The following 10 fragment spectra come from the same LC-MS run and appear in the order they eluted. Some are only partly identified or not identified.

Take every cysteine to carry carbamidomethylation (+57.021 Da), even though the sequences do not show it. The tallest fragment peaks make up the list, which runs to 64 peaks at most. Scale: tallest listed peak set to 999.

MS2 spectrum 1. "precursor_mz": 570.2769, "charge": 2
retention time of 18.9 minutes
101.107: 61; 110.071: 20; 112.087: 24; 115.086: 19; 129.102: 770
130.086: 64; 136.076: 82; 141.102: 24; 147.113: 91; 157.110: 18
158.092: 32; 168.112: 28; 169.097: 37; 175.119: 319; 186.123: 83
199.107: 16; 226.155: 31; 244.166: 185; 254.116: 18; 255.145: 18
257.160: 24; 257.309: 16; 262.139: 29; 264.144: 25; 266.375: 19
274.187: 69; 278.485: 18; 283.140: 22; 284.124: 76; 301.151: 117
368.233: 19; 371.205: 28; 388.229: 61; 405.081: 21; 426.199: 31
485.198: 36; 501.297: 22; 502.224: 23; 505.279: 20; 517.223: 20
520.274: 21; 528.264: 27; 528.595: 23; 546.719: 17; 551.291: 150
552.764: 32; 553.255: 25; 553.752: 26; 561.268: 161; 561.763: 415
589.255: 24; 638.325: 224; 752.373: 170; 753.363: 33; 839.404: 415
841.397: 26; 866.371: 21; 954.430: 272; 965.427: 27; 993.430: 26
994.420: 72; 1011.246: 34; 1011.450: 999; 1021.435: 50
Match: KGDSNSYNVR
Certainty: 99%
Identified fragments: 101.107 a1, 112.087 R-NH3 immonium, 136.076 Y immonium, 157.110 y1-H2O, 158.092 y1-NH3, 168.112 b2-H2O, 169.097 b2-NH3, 175.119 y1, 186.123 b2, 257.160 y2-NH3, 274.187 y2, 283.140 b3-H2O, 284.124 b3-NH3, 301.151 b3, 371.205 y3-NH3, 388.229 y3, 485.198 b5-NH3, 502.224 b5, 551.291 y4, 561.268 p-H2O++, 561.763 p-NH3++, 589.255 b6, 638.325 y5, 752.373 y6, 839.404 y7, 866.371 b8, 954.430 y8, 965.427 b9, 993.430 y9-H2O, 994.420 y9-NH3, 1011.450 y9

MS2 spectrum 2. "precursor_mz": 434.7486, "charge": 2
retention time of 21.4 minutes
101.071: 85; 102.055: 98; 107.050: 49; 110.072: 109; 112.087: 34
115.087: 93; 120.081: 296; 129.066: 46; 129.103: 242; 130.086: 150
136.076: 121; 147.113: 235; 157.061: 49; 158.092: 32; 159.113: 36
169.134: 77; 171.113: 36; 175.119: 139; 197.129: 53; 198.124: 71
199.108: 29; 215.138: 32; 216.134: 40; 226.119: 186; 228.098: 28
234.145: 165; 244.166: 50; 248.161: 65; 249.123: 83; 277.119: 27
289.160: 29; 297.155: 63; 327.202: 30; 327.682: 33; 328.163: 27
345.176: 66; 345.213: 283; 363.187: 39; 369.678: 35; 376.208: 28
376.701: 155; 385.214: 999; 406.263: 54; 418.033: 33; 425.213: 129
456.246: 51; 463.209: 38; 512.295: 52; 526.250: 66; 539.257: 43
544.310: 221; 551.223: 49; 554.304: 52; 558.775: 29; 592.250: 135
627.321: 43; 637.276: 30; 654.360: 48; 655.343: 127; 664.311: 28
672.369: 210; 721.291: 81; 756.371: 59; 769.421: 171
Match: VPQAQPTK
Certainty: 99%
Identified fragments: 101.071 Q immonium, 129.103 y1-H2O, 130.086 y1-NH3, 147.113 y1, 169.134 a2, 171.113 internal-PT-CO, 197.129 b2, 198.124 internal-PQ-CO, 199.108 internal-PT, 226.119 internal-PQ, 248.161 y2, 297.155 internal-PQA, 327.202 y3-H2O, 327.682 y6-H2O++, 328.163 internal-QAQ, 345.213 y3, 376.208 y7-H2O++, 376.701 y7-NH3++, 385.214 y7++, 425.213 internal-PQAQ, 456.246 y4-NH3, 544.310 y5, 654.360 y6-H2O, 655.343 y6-NH3, 672.369 y6, 769.421 y7

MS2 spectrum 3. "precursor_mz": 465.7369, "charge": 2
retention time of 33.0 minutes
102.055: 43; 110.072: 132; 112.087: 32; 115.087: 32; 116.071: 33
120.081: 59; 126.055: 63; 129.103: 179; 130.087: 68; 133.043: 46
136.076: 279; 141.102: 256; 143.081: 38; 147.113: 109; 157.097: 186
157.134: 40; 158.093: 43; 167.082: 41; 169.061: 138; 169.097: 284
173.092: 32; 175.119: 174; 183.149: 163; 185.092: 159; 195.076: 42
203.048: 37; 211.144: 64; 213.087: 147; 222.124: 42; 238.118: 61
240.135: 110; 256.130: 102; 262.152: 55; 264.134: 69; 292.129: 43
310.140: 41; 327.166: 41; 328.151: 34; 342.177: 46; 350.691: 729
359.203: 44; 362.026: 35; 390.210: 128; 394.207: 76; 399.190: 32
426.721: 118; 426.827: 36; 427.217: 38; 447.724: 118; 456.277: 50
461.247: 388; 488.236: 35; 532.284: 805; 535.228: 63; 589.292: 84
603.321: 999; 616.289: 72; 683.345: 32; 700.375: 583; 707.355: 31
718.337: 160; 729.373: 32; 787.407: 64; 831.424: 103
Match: (+42.01)-TSPAAAQSR
Certainty: 99%
Identified fragments: 112.087 R-NH3 immonium, 115.087 internal-AA-CO, 116.071 a1, 141.102 internal-PA-CO, 143.081 internal-AA, 157.097 internal-SP-CO, 158.093 y1-NH3, 167.082 internal-SP-H2O, 169.097 internal-PA, 175.119 y1, 185.092 internal-SP, 213.087 b2-H2O, 222.124 y4-H2O++, 238.118 internal-SPA-H2O, 240.135 internal-PAA, 256.130 internal-SPA, 262.152 y2, 310.140 b3-H2O, 327.166 internal-SPAA, 328.151 b3, 342.177 y7-NH3++, 350.691 y7++, 390.210 y3, 394.207 y8++, 399.190 b4, 461.247 y4, 532.284 y5, 603.321 y6, 683.345 y7-NH3, 700.375 y7, 787.407 y8

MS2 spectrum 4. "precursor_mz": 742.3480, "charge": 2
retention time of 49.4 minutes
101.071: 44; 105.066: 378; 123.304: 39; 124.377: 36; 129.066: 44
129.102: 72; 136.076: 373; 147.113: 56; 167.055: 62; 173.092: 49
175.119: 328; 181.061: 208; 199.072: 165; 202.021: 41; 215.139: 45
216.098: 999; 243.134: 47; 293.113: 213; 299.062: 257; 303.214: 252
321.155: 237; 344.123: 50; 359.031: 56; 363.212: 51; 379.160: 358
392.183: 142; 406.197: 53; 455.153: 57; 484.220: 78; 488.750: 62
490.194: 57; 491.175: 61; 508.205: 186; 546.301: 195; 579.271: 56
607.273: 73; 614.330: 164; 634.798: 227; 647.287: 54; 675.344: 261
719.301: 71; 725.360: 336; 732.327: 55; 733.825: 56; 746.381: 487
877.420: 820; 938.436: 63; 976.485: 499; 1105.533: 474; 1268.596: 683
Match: SQYEVMAEQN(+0.98)RK
Certainty: 80%
Not ruled out: SQYEVMAEQ(+0.98)NRK (15%)
Identified fragments, assuming the first: 101.071 Q immonium, 129.102 y1-H2O, 136.076 Y immonium, 147.113 y1, 199.072 b2-NH3, 216.098 b2, 293.113 internal-YE, 303.214 y2, 379.160 b3, 392.183 internal-YEV, 488.750 y8++, 490.194 b4-H2O, 491.175 b4-NH3, 508.205 b4, 546.301 y4, 607.273 b5, 634.798 y10++, 675.344 y5, 733.825 p-NH3++, 746.381 y6, 877.420 y7, 976.485 y8, 1105.533 y9, 1268.596 y10

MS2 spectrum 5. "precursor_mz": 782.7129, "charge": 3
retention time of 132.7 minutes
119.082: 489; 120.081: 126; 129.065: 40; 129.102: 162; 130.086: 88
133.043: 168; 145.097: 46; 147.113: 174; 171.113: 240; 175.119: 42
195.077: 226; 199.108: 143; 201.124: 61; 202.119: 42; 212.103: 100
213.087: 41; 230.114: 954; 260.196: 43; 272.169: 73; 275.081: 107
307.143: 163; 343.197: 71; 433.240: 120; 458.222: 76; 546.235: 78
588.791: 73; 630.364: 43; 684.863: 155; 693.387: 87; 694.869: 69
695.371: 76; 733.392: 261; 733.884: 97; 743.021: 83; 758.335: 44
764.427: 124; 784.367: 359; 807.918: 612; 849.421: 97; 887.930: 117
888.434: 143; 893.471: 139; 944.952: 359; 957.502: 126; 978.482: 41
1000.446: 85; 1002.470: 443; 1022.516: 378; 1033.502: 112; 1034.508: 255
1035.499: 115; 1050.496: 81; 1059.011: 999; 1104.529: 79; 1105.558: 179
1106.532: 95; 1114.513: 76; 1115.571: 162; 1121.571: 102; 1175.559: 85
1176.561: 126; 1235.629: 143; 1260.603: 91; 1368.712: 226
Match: TQLDNCPESMREQLQQQLK
Certainty: 90%
Identified fragments: 129.102 y1-H2O, 130.086 y1-NH3, 133.043 C(cam) immonium, 147.113 y1, 202.119 a2, 212.103 b2-H2O, 213.087 b2-NH3, 230.114 b2, 260.196 y2, 275.081 internal-NC, 343.197 b3, 458.222 b4, 694.869 y11++, 695.371 y11++ M+1, 807.918 y13++, 887.930 y14++, 888.434 y14++ M+1, 944.952 y15++, 1002.470 y16++, 1050.496 y17-NH3++, 1059.011 y17++, 1114.513 y18-NH3++

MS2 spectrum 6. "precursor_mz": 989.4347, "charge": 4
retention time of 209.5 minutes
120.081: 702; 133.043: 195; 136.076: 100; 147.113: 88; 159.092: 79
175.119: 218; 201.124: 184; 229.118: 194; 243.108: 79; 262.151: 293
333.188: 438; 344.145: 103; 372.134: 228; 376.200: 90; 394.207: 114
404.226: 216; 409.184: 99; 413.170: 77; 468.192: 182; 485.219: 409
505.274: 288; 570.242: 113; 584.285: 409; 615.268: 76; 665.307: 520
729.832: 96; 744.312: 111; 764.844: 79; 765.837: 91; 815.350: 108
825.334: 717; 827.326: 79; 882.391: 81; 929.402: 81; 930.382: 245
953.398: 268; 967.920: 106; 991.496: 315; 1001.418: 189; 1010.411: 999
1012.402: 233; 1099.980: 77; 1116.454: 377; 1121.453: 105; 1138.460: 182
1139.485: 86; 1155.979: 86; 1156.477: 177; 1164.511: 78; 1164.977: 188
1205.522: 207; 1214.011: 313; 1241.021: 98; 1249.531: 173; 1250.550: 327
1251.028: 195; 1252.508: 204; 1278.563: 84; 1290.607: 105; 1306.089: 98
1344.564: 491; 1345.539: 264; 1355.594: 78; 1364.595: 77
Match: NPCIVCADADLDLAVECAHQGVFFNQGQCCTAASR
Certainty: 98%
Identified fragments: 120.081 F immonium, 133.043 C(cam) immonium, 175.119 y1, 201.124 internal-DL-CO, 229.118 internal-DL, 243.108 internal-NQ, 262.151 y2, 333.188 y3, 344.145 a3, 372.134 b3, 404.226 y4, 409.184 internal-FFN, 413.170 y7++, 468.192 b4-NH3, 485.219 b4, 505.274 y5, 584.285 b5, 665.307 y6, 744.312 b6, 815.350 b7, 825.334 y7, 930.382 b8, 953.398 y8, 1001.418 b9, 1010.411 y9, 1099.980 y19++, 1116.454 b10, 1121.453 y10-NH3, 1138.460 y10, 1155.979 y20-NH3++, 1156.477 y20-NH3++ M+1, 1164.511 y20++, 1205.522 y21-NH3++, 1214.011 y21++, 1241.021 y22-NH3++, 1249.531 y22++, 1252.508 y11, 1278.563 b23++, 1306.089 y23++, 1344.564 b12

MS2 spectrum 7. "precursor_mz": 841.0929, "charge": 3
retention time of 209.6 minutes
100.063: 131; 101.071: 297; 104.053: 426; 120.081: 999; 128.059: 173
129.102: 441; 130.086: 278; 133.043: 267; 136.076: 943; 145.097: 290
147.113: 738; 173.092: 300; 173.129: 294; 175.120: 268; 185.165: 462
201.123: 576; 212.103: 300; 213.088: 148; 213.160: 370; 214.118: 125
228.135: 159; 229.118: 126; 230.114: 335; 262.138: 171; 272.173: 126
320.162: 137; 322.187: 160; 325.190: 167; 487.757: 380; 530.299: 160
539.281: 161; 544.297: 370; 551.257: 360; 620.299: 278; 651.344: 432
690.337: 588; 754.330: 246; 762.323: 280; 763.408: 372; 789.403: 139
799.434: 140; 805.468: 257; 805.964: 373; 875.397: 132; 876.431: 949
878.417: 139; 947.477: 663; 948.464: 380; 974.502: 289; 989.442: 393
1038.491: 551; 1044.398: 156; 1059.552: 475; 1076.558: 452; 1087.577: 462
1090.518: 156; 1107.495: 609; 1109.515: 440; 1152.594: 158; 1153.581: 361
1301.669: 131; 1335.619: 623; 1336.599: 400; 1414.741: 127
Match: IVN(+0.98)GHLQPNLVDLCASVAELDDK
Certainty: 85%
Not ruled out: IVNGHLQ(+0.98)PNLVDLCASVAELDDK (15%)
Identified fragments, assuming the first: 101.071 Q immonium, 129.102 y1-H2O, 130.086 y1-NH3, 133.043 C(cam) immonium, 147.113 y1, 185.165 a2, 213.160 b2, 262.138 y2, 487.757 b9++, 539.281 internal-PNLVD, 544.297 b10++, 651.344 b12++, 690.337 y6, 763.408 b7, 789.403 y7, 876.431 y8, 947.477 y9, 974.502 b9, 1087.577 b10, 1107.495 y10, 1301.669 b12, 1335.619 y12, 1414.741 b13

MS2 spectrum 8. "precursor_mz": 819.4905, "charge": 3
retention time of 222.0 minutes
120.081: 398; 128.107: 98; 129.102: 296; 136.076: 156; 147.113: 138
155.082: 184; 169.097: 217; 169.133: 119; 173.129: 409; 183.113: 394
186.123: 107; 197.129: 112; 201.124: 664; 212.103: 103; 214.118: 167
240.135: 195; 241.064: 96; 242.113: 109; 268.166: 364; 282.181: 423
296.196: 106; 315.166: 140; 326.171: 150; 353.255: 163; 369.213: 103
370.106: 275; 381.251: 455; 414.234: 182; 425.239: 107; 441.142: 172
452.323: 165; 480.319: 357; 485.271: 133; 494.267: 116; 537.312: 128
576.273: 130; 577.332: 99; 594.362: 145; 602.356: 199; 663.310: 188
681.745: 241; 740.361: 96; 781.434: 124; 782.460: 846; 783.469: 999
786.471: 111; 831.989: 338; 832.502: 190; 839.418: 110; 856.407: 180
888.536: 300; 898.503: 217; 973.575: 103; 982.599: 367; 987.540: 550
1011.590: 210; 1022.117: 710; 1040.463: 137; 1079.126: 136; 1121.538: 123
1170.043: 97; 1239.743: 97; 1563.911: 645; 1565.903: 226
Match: VTVNPGLLVPLDVKLDPAVQQLK
Certainty: 99%
Identified fragments: 129.102 y1-H2O, 147.113 y1, 155.082 internal-PG, 169.097 internal-PA, 169.133 internal-VP-CO, 173.129 a2, 183.113 b2-H2O, 186.123 internal-VN-CO, 197.129 internal-VP, 201.124 b2, 212.103 internal-NP, 214.118 internal-VN, 268.166 internal-PGL, 282.181 b3-H2O, 315.166 internal-TVN, 326.171 internal-PLD, 381.251 internal-PGLL, 414.234 b4, 425.239 internal-VPLD, 480.319 internal-PGLLV, 494.267 b5-NH3, 782.460 y14++, 783.469 y7, 786.471 y22+++, 831.989 y15++, 888.536 y16++, 898.503 y8, 973.575 y18++, 1011.590 y9, 1022.117 y19++, 1079.126 y20++, 1563.911 y14

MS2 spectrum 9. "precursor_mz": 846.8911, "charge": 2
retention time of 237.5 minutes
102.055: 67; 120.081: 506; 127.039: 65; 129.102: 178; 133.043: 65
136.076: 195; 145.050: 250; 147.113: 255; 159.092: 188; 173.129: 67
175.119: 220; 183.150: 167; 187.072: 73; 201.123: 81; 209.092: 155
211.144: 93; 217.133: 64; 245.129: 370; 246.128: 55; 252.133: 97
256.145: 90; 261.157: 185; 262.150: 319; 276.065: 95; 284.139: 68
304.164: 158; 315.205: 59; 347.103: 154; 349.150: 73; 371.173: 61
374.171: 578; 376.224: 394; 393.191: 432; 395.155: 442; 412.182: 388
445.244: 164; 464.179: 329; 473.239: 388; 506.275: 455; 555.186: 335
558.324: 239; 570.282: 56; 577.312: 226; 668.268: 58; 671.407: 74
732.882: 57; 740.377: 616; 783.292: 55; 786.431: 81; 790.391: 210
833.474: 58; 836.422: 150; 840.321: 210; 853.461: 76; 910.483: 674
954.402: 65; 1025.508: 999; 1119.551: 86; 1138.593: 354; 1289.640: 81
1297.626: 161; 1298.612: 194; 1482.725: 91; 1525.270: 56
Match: (-17.03)-QPADCLDGLYALMSR
Certainty: 99%
Identified fragments: 133.043 C(cam) immonium, 136.076 Y immonium, 175.119 y1, 187.072 internal-AD, 209.092 b2, 245.129 y2-NH3, 252.133 a3, 262.150 y2, 276.065 internal-DC, 347.103 internal-ADC, 393.191 y3, 395.155 b4, 506.275 y4, 555.186 b5, 577.312 y5, 668.268 b6, 740.377 y6, 783.292 b7, 836.422 y7-NH3, 840.321 b8, 853.461 y7, 910.483 y8, 1025.508 y9, 1138.593 y10, 1298.612 y11

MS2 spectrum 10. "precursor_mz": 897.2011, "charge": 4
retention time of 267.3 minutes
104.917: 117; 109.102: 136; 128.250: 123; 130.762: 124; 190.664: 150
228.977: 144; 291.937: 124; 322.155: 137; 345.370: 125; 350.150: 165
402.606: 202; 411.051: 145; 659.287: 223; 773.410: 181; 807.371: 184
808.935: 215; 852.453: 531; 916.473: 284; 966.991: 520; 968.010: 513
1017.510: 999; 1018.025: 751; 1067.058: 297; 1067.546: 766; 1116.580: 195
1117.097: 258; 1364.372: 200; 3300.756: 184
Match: YWSQQIEESTTVVTTQSAEVGAAETTLTELRR with an M+1 precursor
Certainty: 90%
Identified fragments: 322.155 a2, 350.150 b2, 773.410 y14++, 808.935 y15++, 852.453 y16++, 916.473 y17++, 966.991 y18++, 1017.510 y19++, 1067.058 y20++, 1116.580 y21++

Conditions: The sample derives from Homo sapiens. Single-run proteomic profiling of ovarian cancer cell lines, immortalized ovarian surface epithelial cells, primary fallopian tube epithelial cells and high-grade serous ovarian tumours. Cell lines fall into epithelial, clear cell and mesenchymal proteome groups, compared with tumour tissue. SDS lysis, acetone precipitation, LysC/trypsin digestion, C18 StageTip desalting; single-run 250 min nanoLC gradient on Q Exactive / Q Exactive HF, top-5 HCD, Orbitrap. The sample: material: cell line; strain: OVCA433. Protease for the digest: trypsin. Fragmentation type: HCD.